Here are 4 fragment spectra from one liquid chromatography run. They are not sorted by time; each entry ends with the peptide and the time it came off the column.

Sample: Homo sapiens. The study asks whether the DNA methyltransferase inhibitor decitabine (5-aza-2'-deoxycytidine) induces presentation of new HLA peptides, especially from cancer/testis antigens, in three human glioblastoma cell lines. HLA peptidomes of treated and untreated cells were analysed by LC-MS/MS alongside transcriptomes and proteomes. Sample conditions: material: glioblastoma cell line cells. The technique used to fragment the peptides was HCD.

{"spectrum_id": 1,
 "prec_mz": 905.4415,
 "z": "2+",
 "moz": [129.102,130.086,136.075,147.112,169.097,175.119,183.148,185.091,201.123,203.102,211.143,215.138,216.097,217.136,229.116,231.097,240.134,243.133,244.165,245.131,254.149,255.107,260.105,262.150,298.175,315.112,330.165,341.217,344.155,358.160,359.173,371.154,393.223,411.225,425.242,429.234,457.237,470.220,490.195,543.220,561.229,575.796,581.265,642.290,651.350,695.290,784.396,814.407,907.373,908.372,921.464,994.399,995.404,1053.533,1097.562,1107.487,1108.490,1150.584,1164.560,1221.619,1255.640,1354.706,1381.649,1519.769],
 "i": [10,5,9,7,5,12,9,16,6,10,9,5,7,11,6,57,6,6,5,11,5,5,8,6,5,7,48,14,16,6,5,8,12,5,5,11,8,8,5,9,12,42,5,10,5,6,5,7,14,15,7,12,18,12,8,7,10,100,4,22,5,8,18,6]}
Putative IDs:
1) TEVVC[+57.0215]APPTAYIDFAR: 0.99
Peak identities: y1+ = 175.12 | y3+ = 393.22 | y6+ = 784.40 | y9+ = 1053.53 | y10+ = 1150.58 | y10++ = 575.80 | y11+ = 1221.62 | y12+ = 1381.65 | b2+ = 231.10 | b3+ = 330.17 | b4+ = 429.23 | b4-H2O+ = 411.23 | b6-H2O+ = 642.29 | a2+ = 203.10 | internal AP = 169.10 | internal EV-CO = 201.12 | internal EV = 229.12 | internal VC[+57.0215] = 260.11 | internal VVC[+57.0215] = 359.17 | immonium Y = 136.08
Recorded at 174.7 min

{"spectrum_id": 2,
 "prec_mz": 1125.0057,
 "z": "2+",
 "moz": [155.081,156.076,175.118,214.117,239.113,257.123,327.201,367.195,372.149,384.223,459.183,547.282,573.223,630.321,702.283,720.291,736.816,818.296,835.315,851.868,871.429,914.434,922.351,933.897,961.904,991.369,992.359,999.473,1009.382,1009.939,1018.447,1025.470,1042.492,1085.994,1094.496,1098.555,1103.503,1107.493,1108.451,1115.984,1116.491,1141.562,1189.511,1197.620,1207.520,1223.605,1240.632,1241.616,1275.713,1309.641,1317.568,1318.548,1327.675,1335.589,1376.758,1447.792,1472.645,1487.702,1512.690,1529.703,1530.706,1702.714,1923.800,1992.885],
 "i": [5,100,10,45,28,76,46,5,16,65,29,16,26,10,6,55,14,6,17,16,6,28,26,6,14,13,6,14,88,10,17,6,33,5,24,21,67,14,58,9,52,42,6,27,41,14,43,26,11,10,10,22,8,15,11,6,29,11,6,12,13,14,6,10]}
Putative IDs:
1) [+43.0058]-GILGYTEHQVVSSDFNSDTH: 0.99
Peak identities: y1+ = 156.08 | y2+ = 257.12 | y3+ = 372.15 | y4+ = 459.18 | y5+ = 573.22 | y6+ = 720.29 | y7+ = 835.32 | y8+ = 922.35 | y9+ = 1009.38 | y10+ = 1108.45 | y11+ = 1207.52 | y12+ = 1335.59 | y13+ = 1472.65 | y13++ = 736.82 | y15+ = 1702.71 | y15++ = 851.87 | y17++ = 961.90 | y18++ = 1018.45 | b2+ = 214.12 | b3+ = 327.20 | b4+ = 384.22 | b5+ = 547.28 | b8+ = 914.43 | b9+ = 1042.49 | b10+ = 1141.56 | b11+ = 1240.63 | b12+ = 1327.68 | b14+ = 1529.70 | b18+ = 1992.89 | y2-H2O+ = 239.11 | y6-H2O+ = 702.28 | y7-NH3+ = 818.30 | y9-H2O+ = 991.37 | y9-NH3+ = 992.36 | y11-H2O+ = 1189.51 | y12-H2O+ = 1317.57 | y12-NH3+ = 1318.55 | y18-NH3++ = 1009.94 | b6-H2O+ = 630.32 | b9-NH3+ = 1025.47 | b11-NH3+ = 1223.61 | b12-H2O+ = 1309.64 | b14-NH3+ = 1512.69 | precursor-H2O++ = 1115.98 | precursor-NH3++ = 1116.49 | b14+ M+1 = 1530.71
Recorded at 193.7 min

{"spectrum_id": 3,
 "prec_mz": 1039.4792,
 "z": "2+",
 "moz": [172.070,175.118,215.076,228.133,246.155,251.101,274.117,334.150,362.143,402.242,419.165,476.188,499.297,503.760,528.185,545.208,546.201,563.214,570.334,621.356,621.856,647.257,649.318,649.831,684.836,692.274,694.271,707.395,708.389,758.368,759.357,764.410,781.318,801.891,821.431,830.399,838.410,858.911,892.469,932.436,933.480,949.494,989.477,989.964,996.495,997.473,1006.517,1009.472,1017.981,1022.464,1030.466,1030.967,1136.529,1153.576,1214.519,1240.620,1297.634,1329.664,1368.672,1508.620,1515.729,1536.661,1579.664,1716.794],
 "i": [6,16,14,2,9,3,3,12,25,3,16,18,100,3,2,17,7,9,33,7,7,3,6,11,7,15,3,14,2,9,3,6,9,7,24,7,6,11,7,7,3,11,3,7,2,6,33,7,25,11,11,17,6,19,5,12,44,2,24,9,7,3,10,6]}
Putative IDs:
1) [+43.0058]-GNFGGSFAGSFGGAGGHAPGVAR: 0.99
Peak identities: y1+ = 175.12 | y2+ = 246.16 | y4+ = 402.24 | y5+ = 499.30 | y6+ = 570.33 | y7+ = 707.40 | y8+ = 764.41 | y9+ = 821.43 | y10+ = 892.47 | y11+ = 949.49 | y12+ = 1006.52 | y12++ = 503.76 | y13+ = 1153.58 | y14+ = 1240.62 | y15+ = 1297.63 | y15++ = 649.32 | y16+ = 1368.67 | y16++ = 684.84 | y17+ = 1515.73 | y17++ = 758.37 | y18++ = 801.89 | y19++ = 830.40 | y20+ = 1716.79 | y20++ = 858.91 | y21++ = 932.44 | y22++ = 989.48 | b2+ = 215.08 | b3+ = 362.14 | b4+ = 419.17 | b5+ = 476.19 | b6+ = 563.21 | b8+ = 781.32 | b17+ = 1508.62 | b18+ = 1579.66 | b6-H2O+ = 545.21 | b6-NH3+ = 546.20 | b7-H2O+ = 692.27 | a3+ = 334.15 | precursor-H2O++ = 1030.47 | precursor-NH3++ = 1030.97 | internal GVA = 228.13
Recorded at 158.2 min

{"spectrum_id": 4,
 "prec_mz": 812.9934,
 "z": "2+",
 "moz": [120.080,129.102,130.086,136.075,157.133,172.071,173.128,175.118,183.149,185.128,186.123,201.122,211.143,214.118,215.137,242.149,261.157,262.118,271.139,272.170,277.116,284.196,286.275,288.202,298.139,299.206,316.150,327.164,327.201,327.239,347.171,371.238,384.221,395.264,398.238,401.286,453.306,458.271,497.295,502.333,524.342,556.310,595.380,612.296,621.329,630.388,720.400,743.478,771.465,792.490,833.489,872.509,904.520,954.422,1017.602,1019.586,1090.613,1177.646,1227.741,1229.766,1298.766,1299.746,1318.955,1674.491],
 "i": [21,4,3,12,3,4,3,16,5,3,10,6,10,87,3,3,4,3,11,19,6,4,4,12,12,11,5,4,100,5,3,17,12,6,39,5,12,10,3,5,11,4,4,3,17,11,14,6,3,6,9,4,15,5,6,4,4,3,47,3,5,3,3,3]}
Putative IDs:
1) [+43.0058]-AVLAPLIALVYSVPR: 0.99
Peak identities: y1+ = 175.12 | y2+ = 272.17 | y3+ = 371.24 | y4+ = 458.27 | y5+ = 621.33 | y6+ = 720.40 | y7+ = 833.49 | y8+ = 904.52 | y9+ = 1017.60 | y11+ = 1227.74 | y12+ = 1298.77 | b2+ = 214.12 | b3+ = 327.20 | b4+ = 398.24 | b8+ = 792.49 | a2+ = 186.12 | a3+ = 299.21 | internal LA-CO = 157.13 | internal PL-CO = 183.15 | internal LA = 185.13 | internal PL = 211.14 | internal VLA = 284.20 | internal LAPL = 395.26 | immonium Y = 136.08
Recorded at 232.7 min